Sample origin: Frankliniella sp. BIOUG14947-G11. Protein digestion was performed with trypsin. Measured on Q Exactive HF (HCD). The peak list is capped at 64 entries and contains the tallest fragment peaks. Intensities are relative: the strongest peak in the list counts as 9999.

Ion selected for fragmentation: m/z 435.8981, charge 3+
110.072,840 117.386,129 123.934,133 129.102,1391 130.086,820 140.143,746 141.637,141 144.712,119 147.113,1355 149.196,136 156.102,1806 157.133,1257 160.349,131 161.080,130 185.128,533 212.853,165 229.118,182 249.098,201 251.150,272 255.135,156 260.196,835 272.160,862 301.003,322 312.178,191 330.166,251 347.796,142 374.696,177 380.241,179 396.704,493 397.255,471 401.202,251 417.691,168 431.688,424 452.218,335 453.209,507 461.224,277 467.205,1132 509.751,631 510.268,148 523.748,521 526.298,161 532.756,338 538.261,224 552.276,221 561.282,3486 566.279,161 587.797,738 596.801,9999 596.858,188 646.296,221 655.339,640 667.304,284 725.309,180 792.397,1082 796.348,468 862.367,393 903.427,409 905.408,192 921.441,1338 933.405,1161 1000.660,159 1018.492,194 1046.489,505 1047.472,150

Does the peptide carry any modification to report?
Yes, it has lactylation on K3.

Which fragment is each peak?
y9++ at 596.801; y8++ at 561.282; y1-H2O at 129.102; y1 at 147.113; y7 at 921.441; a2 at 157.133; y6 at 792.397; internal AK[Lactyl] at 272.160; imm. H at 110.072; y2 at 260.196; y1-NH3 at 130.086; y9-H2O++ at 587.797; y5 at 655.339; b2 at 185.128; b8++ at 523.748; b8 at 1046.489; y6++ at 396.704; y3 at 397.255; y7-H2O at 903.427; y7-H2O++ at 452.218; y7++ at 461.224; internal HL at 251.150; internal K[Lactyl]E at 330.166; internal AK[Lactyl]E at 401.202; internal AK[Lactyl]EH at 538.261; y8-H2O++ at 552.276; a8 at 1018.492; y4 at 526.298

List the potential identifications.
IAK[Lactyl]EHEEHLK (confidence 90%)

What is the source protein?
Uncharacterized protein LOC113202931 (LOC113202931, A0A6J1RWG4, Frankliniella occidentalis), residues 74 to 83.

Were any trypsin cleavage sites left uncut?
No.

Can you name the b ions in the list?
b2 and b8.